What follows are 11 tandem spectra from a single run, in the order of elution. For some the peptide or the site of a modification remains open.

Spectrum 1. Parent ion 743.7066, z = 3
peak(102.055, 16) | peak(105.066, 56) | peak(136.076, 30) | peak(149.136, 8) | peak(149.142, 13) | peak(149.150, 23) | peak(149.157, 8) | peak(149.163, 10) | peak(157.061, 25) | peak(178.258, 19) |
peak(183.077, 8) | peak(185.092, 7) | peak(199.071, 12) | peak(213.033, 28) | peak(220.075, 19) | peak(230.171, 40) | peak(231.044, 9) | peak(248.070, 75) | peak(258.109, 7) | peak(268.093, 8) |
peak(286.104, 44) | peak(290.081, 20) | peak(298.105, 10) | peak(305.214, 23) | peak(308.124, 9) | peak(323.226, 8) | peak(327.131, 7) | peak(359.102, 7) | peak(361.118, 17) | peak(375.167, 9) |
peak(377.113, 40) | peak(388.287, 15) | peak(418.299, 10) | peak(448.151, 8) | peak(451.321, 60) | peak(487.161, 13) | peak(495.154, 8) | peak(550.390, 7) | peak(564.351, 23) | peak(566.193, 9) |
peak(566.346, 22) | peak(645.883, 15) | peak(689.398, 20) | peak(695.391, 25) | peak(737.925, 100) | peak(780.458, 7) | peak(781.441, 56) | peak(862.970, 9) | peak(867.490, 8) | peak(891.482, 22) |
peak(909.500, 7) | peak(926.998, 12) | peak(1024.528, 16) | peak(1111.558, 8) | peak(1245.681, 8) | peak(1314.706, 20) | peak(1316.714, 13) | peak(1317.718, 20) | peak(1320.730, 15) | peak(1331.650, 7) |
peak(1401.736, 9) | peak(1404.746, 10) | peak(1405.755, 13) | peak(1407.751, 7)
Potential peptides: {"SC[Carbamidomethyl]EAGYSPSYK[TMTpro]EDK[TMTpro]": "99%"}
Modified residues: carbamidomethylation on C2, a TMTpro tag on K11 and a TMTpro tag on K14; Taxon: Mus musculus
Ion assignments: 102.06 (imm E), 136.08 (imm Y), 185.09 (int(SP)), 220.08 (a2), 248.07 (b2), 258.11 (int(EAG)), 290.08 (int(C[Carbamidomethyl]E)), 305.21 (tag ion), 308.12 (int(GYS)), 359.10 (b3-H2O), 361.12 (int(C[Carbamidomethyl]EA)), 377.11 (b3), 448.15 (b4), 451.32 (y1), 487.16 (b5-H2O), 564.35 (y4 2+), 566.35 (y2), 645.88 (y5 2+), 689.40 (y6 2+), 695.39 (y3), 737.93 (y7 2+), 780.46 (int(PSYK[TMTpro])), 781.44 (y8 2+), 862.97 (y9 2+), 891.48 (y10 2+), 909.50 (int(PSYK[TMTpro]E)), 927.00 (y11 2+), 1024.53 (int(PSYK[TMTpro]ED))

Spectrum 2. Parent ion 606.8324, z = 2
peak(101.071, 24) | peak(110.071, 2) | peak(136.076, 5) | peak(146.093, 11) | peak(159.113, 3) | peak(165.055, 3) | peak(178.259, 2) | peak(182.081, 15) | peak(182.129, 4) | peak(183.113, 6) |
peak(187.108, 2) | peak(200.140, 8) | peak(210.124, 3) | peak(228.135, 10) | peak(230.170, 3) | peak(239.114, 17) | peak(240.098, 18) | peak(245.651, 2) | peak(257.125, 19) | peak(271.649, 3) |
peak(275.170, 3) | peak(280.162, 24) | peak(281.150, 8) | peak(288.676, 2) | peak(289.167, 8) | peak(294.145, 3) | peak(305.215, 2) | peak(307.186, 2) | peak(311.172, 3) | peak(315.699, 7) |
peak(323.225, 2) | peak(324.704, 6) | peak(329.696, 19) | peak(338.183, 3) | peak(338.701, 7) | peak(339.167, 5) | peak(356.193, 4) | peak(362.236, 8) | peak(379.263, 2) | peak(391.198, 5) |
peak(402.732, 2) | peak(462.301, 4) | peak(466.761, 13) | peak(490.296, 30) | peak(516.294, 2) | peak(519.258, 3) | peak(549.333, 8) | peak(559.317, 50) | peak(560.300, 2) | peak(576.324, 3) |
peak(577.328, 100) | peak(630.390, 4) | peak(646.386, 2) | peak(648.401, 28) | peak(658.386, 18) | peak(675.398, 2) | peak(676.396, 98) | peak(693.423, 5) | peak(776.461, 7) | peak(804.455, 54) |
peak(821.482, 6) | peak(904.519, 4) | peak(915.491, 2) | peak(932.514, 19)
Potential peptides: {"[TMTpro]-GQSVQQVY": "99%"}
Modified residues: a TMTpro tag on the N-terminus; Taxon: Mus musculus
Ion assignments: 101.07 (imm Q), 136.08 (imm Y), 159.11 (int(SV-CO)), 182.08 (y1), 187.11 (int(SV)), 200.14 (int(VQ-CO)), 228.14 (int(VQ)), 257.13 (int(QQ)), 281.15 (y2), 305.22 (tag ion), 356.19 (int(VQQ)), 362.24 (b1), 391.20 (y3-H2O), 462.30 (a2), 490.30 (b2), 519.26 (y4-H2O), 549.33 (a3), 559.32 (b3-H2O), 560.30 (b3-NH3), 577.33 (b3), 648.40 (a4), 658.39 (b4-H2O), 676.40 (b4), 776.46 (a5), 804.46 (b5), 904.52 (a6), 915.49 (b6-NH3), 932.51 (b6)

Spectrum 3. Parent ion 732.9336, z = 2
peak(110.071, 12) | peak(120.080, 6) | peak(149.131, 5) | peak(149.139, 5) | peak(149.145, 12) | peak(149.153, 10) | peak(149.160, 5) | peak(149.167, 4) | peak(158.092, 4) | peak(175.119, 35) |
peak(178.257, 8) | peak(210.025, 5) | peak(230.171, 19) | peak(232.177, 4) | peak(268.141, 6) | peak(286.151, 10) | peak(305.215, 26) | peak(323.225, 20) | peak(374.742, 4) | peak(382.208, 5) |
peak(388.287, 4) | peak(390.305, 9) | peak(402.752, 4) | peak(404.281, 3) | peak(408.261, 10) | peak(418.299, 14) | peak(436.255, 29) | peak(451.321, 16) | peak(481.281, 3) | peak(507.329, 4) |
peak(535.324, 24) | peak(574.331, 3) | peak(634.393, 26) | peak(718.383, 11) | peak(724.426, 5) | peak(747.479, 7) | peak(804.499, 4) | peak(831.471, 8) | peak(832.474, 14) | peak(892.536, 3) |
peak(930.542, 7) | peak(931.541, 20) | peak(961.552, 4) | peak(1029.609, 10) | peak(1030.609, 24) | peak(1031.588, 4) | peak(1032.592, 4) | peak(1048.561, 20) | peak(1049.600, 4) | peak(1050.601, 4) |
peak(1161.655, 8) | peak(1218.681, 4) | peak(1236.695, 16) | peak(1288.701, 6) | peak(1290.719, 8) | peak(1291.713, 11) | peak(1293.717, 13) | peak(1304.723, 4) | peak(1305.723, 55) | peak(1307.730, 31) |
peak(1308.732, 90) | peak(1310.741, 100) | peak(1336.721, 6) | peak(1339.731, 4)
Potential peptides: {"[TMTpro]-MVVLGSSALQR": "99%"}
Modified residues: a TMTpro tag on the N-terminus; Taxon: Mus musculus
Ion assignments: 158.09 (y1-NH3), 175.12 (y1), 286.15 (y2-NH3), 305.22 (tag ion), 408.26 (a1), 436.26 (b1), 507.33 (a2), 535.32 (b2), 574.33 (y5), 634.39 (b3), 718.38 (y7), 747.48 (b4), 804.50 (b5), 831.47 (y8), 930.54 (y9), 1029.61 (y10), 1031.59 (b8-H2O), 1032.59 (b8-H2O iso1), 1049.60 (b8), 1050.60 (b8 iso1)

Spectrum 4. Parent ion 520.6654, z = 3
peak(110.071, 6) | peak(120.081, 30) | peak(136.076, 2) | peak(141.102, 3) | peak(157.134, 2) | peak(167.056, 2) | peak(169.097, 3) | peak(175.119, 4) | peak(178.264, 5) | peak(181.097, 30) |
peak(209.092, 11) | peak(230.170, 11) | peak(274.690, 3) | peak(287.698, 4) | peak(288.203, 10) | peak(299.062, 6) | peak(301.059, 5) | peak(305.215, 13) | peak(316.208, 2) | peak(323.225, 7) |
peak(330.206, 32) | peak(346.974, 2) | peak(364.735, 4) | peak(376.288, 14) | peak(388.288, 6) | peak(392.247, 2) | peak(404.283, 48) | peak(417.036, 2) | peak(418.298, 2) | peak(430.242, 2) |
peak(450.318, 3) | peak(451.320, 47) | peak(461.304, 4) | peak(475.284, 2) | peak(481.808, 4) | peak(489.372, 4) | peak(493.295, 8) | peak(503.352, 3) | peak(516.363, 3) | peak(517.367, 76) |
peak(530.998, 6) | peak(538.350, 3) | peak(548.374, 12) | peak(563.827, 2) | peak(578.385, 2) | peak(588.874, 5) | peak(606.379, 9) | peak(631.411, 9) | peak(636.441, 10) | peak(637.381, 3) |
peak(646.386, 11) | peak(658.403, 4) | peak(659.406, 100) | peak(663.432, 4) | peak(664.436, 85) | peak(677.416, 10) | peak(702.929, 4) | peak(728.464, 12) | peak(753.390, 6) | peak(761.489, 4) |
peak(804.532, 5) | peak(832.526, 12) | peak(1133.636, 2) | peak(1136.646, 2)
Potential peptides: {"[TMTpro]-VIFPAPT[Dehydrated]PK[TMTpro]": "90%"}
Modified residues: a TMTpro tag on the N-terminus, dehydration on T7 and a TMTpro tag on K9; Taxon: Mus musculus
Ion assignments: 120.08 (imm F), 141.10 (int(PA-CO)), 169.10 (int(PA)), 181.10 (int(PT[Dehydrated])), 274.69 (y2 2+), 305.22 (tag ion), 316.21 (y3 2+), 364.74 (y4 2+), 376.29 (a1), 404.28 (b1), 451.32 (y1), 489.37 (a2), 517.37 (b2), 548.37 (y2), 631.41 (y3), 636.44 (a3), 664.44 (b3), 728.46 (y4), 761.49 (b4), 804.53 (a5), 832.53 (b5)

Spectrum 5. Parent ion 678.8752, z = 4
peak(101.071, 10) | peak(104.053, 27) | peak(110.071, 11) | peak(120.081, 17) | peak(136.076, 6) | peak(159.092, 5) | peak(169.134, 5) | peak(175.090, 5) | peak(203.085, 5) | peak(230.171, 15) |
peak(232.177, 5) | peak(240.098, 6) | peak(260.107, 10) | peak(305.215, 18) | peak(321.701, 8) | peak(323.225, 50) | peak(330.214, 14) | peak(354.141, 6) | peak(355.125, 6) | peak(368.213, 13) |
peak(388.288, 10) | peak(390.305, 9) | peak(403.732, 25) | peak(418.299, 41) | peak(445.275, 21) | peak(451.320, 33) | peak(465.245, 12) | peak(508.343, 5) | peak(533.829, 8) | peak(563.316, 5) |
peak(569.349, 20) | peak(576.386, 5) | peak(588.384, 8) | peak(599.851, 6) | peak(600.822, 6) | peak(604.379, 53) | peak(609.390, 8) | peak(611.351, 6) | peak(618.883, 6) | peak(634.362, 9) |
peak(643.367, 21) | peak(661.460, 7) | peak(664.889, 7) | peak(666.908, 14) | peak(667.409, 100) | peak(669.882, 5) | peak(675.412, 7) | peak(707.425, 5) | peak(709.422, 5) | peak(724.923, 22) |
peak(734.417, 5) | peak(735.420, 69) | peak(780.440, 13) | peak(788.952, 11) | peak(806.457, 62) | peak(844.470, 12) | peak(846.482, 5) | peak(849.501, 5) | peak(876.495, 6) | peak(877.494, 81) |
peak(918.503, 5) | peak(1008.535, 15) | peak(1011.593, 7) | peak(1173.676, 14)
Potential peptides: no confident match

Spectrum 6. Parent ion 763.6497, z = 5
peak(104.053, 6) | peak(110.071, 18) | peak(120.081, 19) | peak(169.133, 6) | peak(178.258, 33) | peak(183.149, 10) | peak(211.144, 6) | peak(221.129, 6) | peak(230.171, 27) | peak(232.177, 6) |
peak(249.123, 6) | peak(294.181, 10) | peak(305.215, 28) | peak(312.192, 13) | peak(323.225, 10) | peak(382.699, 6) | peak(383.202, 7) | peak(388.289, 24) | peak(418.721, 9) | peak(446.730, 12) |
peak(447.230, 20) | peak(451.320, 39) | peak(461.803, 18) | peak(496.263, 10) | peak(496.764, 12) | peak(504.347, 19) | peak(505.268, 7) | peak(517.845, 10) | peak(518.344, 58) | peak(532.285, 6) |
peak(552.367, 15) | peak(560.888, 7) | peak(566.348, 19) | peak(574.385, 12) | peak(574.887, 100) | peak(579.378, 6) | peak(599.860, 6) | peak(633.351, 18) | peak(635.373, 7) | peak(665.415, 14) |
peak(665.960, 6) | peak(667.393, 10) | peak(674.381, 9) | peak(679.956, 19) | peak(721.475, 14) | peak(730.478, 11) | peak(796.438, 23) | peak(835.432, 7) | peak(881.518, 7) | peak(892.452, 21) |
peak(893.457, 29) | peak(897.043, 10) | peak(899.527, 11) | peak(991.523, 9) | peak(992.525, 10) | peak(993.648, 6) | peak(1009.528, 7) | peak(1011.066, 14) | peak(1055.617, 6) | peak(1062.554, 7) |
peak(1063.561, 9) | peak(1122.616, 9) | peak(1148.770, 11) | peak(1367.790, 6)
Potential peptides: {"[TMTpro]-K[TMTpro]QGLLPLTFADPSDYNK[TMTpro]IHPVDK[TMTpro] with an M+1 precursor": "90%"}
Modified residues: a TMTpro tag on the N-terminus, a TMTpro tag on K1, a TMTpro tag on K17 and a TMTpro tag on K23; Taxon: Mus musculus
Ion assignments: 110.07 (imm H), 120.08 (imm F), 183.15 (int(LP-CO)), 211.14 (int(LP)), 221.13 (int(TF-CO)), 249.12 (int(TF)), 294.18 (int(PLT-H2O)), 305.22 (tag ion), 312.19 (int(PLT)), 451.32 (y1), 461.80 (b3 2+), 518.34 (b4 2+), 566.35 (y2), 574.89 (b5 2+), 665.42 (y3), 674.38 (y12 3+), 679.96 (b7 2+), 721.48 (b8-H2O 2+), 730.48 (b8 2+), 881.52 (y5-H2O), 897.04 (b11 2+), 899.53 (y5), 1009.53 (int(PSDYNK[TMTpro])), 1011.07 (y12 2+), 1148.77 (b5)

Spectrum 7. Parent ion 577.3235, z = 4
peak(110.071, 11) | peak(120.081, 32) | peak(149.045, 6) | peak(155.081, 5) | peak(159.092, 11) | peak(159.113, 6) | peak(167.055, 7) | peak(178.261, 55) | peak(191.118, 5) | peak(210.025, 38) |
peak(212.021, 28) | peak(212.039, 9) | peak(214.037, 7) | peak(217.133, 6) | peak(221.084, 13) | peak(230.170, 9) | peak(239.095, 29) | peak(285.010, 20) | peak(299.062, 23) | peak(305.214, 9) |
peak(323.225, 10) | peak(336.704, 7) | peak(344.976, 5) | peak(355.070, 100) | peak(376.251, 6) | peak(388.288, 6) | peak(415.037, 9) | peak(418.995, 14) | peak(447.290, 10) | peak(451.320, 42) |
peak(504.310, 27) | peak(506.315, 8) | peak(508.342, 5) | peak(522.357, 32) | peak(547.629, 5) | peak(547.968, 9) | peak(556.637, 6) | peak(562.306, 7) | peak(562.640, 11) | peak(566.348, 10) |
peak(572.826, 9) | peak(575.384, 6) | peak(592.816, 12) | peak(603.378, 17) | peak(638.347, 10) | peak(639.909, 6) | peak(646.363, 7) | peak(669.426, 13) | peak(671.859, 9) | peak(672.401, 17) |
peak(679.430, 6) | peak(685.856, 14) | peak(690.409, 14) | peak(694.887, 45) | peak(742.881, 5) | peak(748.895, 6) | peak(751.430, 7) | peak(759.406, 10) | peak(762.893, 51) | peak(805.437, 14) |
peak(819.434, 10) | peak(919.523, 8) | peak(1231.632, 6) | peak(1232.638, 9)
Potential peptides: none found

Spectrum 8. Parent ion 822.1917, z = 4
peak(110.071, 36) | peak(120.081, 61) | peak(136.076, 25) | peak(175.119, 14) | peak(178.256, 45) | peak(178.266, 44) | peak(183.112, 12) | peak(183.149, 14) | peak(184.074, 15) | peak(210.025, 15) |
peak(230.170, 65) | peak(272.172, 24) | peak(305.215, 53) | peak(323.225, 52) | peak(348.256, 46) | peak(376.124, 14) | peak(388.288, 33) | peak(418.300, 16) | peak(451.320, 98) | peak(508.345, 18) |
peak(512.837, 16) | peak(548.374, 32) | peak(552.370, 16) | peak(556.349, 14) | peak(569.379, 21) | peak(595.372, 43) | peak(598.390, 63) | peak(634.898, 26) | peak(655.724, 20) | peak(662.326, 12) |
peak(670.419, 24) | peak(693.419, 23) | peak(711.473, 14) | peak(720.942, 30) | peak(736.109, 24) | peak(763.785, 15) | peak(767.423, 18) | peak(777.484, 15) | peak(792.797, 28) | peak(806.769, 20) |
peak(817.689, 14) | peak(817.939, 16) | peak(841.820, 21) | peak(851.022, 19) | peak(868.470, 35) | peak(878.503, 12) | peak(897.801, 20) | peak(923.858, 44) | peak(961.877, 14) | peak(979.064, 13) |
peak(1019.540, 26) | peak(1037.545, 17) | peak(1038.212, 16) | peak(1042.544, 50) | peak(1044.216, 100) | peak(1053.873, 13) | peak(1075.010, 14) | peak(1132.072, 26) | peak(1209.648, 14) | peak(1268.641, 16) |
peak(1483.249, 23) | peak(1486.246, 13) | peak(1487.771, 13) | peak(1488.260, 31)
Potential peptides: {"[TMTpro]-SSLK[TMTpro]LMATLFSTYASADTGDSGK[TMTpro], carrying a sodium ion in place of a proton (+21.982 Da) at an undetermined site": "90%"}
Taxon: Mus musculus
Ion assignments: 120.08 (imm F), 136.08 (imm Y), 305.22 (tag ion), 451.32 (y1), 508.35 (y2), 512.84 (b4 2+), 569.38 (b5 2+), 595.37 (y3), 634.90 (b6 2+), 670.42 (b7 2+), 720.94 (b8 2+), 767.42 (y5), 777.48 (b9 2+), 817.69 (parent-H2O 4+), 817.94 (parent-NH3 4+), 851.02 (b10 2+), 868.47 (y6), 1075.01 (y18 2+), 1209.65 (b17 2+)

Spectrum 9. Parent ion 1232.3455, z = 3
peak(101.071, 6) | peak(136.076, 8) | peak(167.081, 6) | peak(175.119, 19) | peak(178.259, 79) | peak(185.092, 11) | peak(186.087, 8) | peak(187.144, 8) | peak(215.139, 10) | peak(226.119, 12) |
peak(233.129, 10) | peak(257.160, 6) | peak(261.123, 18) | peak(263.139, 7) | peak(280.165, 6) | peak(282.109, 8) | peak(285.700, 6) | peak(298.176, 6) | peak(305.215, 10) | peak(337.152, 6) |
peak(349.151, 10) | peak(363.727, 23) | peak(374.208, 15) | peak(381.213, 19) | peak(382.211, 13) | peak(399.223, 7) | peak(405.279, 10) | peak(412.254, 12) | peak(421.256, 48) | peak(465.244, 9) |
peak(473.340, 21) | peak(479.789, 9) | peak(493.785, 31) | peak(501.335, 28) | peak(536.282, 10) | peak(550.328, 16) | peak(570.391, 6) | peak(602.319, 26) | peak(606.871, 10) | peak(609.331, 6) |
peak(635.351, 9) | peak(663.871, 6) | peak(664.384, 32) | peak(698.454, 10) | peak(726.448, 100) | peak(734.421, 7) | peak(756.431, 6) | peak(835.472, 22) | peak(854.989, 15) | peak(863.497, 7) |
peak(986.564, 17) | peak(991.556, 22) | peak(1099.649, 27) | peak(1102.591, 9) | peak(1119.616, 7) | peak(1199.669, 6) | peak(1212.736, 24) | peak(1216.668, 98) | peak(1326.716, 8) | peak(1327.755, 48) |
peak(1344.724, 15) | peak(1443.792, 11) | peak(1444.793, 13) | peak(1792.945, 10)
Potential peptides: {"[TMTpro]-M[Oxidation]LPQPYLLDPSITLGQYVQPQGVTVVDFVR with an M+1 precursor": "75%", "anything else": "25%"}
Ion assignments: 101.07 (imm Q), 136.08 (imm Y), 175.12 (y1), 257.16 (y2-NH3), 280.17 (int(PSI-H2O)), 298.18 (int(PSI)), 305.22 (tag ion), 349.15 (int(GQY)), 374.21 (int(PYL)), 382.21 (int(PQGV)), 399.22 (int(PSIT)), 421.26 (y3), 501.34 (b2-CH4SO), 536.28 (y4), 602.32 (int(PYLLD)), 635.35 (y5), 726.45 (b4-CH4SO), 734.42 (y6), 835.47 (y7), 986.56 (b6-CH4SO), 991.56 (y9), 1099.65 (b7-CH4SO), 1102.59 (y10-NH3), 1119.62 (y10), 1212.74 (b8-CH4SO), 1216.67 (y11), 1326.72 (y12-H2O), 1327.76 (b9-CH4SO), 1344.72 (y12), 1443.79 (y13), 1444.79 (y13 iso1)

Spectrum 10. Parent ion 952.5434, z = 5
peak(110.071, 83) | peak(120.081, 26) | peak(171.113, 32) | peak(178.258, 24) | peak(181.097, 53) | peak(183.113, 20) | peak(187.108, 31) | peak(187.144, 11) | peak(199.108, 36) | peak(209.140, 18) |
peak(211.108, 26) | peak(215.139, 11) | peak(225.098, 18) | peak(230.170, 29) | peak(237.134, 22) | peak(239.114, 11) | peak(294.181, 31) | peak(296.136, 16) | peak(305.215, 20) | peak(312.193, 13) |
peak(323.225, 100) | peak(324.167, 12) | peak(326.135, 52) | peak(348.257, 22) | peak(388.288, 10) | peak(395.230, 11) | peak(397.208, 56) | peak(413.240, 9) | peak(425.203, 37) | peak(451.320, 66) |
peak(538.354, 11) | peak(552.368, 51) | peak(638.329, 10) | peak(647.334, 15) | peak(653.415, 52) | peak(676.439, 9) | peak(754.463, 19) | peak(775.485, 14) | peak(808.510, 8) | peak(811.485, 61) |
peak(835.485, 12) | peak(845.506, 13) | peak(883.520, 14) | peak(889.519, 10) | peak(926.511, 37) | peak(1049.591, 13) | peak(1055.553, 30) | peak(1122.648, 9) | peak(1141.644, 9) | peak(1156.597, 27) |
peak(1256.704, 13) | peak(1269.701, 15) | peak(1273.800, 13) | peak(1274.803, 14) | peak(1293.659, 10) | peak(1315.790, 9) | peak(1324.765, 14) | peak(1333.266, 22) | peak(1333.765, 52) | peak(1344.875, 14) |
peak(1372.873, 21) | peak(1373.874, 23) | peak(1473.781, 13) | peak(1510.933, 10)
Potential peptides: {"[TMTpro]-Q[Ammonia-loss]VDVPTLTGAFGILASHVPTLQVLRPGLVVVHTEDGTTTK[TMTpro]": "35%", "anything else": "65%"}
Ion assignments: 110.07 (imm H), 120.08 (imm F), 294.18 (int(PTL-H2O)), 296.14 (int(ASH)), 305.22 (tag ion), 312.19 (int(PTL)), 324.17 (int(SHV)), 413.24 (int(PTLT)), 451.32 (y1), 552.37 (y2), 638.33 (y9-H2O 2+), 647.33 (y9 2+), 653.42 (y3), 754.46 (y4), 811.49 (y5), 926.51 (y6), 1055.55 (y7), 1141.64 (b8), 1156.60 (y8), 1269.70 (b10), 1293.66 (y9), 1333.27 (y22 2+), 1333.77 (y22 2+ iso1), 1473.78 (b12)

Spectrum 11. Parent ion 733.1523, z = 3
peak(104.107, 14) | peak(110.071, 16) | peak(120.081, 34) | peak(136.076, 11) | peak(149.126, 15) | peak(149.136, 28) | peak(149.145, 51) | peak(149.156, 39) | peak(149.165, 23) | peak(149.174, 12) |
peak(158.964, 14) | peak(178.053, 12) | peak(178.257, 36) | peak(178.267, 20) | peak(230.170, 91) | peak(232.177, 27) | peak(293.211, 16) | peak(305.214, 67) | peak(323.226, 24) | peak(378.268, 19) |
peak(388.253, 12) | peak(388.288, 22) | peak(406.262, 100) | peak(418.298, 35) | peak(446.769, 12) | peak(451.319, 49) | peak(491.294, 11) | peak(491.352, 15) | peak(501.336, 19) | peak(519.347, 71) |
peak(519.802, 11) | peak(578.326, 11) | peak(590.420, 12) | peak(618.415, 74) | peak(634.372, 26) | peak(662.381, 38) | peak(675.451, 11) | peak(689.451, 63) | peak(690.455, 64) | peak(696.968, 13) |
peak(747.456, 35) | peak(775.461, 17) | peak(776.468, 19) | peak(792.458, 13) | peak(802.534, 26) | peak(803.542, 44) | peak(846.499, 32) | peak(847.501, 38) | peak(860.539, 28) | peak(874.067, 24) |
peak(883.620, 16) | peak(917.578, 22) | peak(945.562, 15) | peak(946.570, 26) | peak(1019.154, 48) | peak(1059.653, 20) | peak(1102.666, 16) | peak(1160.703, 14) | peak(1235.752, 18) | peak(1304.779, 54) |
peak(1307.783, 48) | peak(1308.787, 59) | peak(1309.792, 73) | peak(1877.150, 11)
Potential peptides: {"[TMTpro]-ISEIIIEVLK[TMTpro]K[TMTpro]": "90%"}
Modified residues: a TMTpro tag on the N-terminus, a TMTpro tag on K10 and a TMTpro tag on K11; Taxon: Mus musculus
Ion assignments: 305.21 (tag ion), 418.30 (b1), 451.32 (y1), 634.37 (b3), 747.46 (b4), 860.54 (b5), 874.07 (b10 2+), 883.62 (y2), 1102.67 (b7)

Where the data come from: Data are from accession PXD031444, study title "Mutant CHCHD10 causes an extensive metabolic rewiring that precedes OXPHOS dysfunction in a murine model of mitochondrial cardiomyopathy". Source organism: Mus musculus. The sample: material: heart. The proteins had been digested by trypsin. Which instrument and fragmentation? Orbitrap Fusion Lumos and HCD.